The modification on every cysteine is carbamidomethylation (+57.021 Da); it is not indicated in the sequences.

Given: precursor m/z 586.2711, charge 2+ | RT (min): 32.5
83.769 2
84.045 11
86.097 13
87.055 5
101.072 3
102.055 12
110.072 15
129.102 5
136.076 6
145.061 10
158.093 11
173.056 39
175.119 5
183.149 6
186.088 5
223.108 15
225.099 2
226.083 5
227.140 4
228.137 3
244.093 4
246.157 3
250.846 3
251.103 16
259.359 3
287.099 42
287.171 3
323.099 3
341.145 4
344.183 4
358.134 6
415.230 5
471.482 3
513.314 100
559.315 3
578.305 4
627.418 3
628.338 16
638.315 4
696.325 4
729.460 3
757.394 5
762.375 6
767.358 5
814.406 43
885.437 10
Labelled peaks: E-H2O immonium 84.05, L/I immonium 86.10, N immonium 87.06, E immonium 102.06, a1 145.06, y1-NH3 158.09, b1 173.06, y1 175.12, int NA 186.09, y2 246.16, b2 287.10, b3 358.13, y5 513.31, y6 628.34, y7 757.39, y8 814.41, y9 885.44
Best match: [Carbamyl]-ENAGEDPGLAR, probability 0.99
Modified residues: carbamylation on the N-terminus | Chemical formula: C46H74N16O20 | Precursor error: +1.0 ppm | Matched intensity: 70% | Source protein: Dermcidin (DCD, P81605) | Protein positions: 43-53

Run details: The sample material stems from Homo sapiens. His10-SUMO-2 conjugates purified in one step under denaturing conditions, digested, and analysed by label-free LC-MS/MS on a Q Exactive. Digest: trypsin. How were the ions fragmented? By HCD.